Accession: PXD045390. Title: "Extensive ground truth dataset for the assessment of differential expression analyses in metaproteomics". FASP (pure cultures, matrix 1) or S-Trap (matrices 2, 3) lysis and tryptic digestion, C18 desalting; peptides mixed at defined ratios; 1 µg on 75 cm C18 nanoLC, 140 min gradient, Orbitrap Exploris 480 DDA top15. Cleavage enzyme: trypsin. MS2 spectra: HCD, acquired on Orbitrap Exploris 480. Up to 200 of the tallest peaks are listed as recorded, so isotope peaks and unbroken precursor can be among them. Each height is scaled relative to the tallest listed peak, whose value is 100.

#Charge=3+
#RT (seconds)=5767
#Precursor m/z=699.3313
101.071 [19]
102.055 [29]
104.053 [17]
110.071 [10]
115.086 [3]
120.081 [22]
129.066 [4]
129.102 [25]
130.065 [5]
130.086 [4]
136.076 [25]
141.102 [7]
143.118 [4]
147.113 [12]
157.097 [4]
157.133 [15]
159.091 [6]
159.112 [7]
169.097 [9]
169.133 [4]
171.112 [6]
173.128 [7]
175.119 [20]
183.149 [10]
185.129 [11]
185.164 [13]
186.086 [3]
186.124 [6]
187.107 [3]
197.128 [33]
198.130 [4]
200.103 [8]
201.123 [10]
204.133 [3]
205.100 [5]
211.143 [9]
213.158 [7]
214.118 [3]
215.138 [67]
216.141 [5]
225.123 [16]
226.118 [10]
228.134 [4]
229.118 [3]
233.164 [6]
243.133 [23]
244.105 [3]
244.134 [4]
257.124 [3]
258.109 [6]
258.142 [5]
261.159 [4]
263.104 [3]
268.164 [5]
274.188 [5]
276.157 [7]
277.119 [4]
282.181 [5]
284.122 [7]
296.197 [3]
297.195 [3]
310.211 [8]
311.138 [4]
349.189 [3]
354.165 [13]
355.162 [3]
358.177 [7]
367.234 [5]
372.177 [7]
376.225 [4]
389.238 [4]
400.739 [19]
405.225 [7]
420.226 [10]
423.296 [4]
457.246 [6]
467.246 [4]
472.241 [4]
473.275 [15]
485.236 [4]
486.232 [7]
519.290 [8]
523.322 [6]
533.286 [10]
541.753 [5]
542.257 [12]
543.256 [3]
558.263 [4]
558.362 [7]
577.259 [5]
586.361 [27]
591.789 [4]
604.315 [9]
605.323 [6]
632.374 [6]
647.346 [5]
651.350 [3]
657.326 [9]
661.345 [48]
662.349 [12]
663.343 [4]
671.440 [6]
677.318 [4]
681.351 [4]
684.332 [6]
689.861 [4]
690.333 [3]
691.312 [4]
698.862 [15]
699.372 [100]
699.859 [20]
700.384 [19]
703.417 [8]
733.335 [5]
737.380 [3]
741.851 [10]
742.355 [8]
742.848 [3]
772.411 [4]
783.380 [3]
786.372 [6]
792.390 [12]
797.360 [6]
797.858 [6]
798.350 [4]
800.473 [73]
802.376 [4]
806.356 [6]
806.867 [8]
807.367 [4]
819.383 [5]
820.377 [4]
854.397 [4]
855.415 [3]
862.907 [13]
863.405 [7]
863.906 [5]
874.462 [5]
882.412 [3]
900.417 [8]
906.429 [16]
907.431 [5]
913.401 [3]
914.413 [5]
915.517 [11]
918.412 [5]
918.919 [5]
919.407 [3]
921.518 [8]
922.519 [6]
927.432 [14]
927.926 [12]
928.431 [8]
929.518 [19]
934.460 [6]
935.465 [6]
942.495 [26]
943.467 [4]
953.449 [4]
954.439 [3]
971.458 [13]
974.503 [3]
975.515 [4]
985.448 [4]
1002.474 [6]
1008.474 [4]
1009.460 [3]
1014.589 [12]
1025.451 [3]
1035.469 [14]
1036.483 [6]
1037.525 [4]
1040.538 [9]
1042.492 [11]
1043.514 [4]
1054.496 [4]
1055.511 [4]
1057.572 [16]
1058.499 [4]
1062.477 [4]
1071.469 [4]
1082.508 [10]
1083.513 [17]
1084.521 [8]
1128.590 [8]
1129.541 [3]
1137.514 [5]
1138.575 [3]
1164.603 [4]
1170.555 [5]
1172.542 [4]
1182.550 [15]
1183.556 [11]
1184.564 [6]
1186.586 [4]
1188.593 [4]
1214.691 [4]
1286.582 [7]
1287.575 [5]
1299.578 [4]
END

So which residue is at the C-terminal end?
Residue: arginine (R).

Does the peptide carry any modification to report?
Yes, it is modified: carbamidomethylation on K7.

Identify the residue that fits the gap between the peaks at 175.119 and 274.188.
The gap is 99.069, which matches valine (V), residue mass 99.068.

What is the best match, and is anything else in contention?
EIELEDK[Carbamidomethyl]FENMGAQMVR [fairly high, 90%]

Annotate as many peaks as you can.
175.119: y1+, 274.188: y2+, 405.225: y3+, 533.286: y4+, 604.315: y5+, 661.345: y6+, 792.390: y7+, 906.429: y8+, 1035.469: y9+, 1182.550: y10+, 684.332: y11++, 741.851: y12++, 806.356: y13++, 862.907: y14++, 927.432: y15++, 243.133: b2+, 372.177: b3+, 733.335: y12-NH3++, 797.360: y13-H2O++, 854.397: y14-NH3++, 918.412: y15-H2O++, 225.123: b2-H2O+, 354.165: b3-H2O+, 467.246: b4-H2O+, 1043.514: b8-H2O+, 1172.542: b9-H2O+, 1286.582: b10-H2O+, 102.055: a1+, 215.138: a2+, 257.124: internal GAQ, 577.259: internal EDK[Carbamidomethyl]F, 101.071: immonium Q, 104.053: immonium M, 120.081: immonium F, 216.141: a2+ 13C, 605.323: y5+ 13C, 662.349: y6+ 13C, 742.355: y12++ 13C, 797.858: y13-H2O++ 13C, 863.405: y14++ 13C, 863.906: y14++ 13C2, 907.431: y8+ 13C, 918.919: y15-H2O++ 13C, 927.926: y15++ 13C, 928.431: y15++ 13C2, 1183.556: y10+ 13C, 1184.564: y10+ 13C2, 1287.575: b10-H2O+ 13C

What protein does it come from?
Chaperonin GroEL 1 (groEL1, Q1MKX4, Rhizobium johnstonii), residues 59 to 75; it is shared, with other genes numbering 5.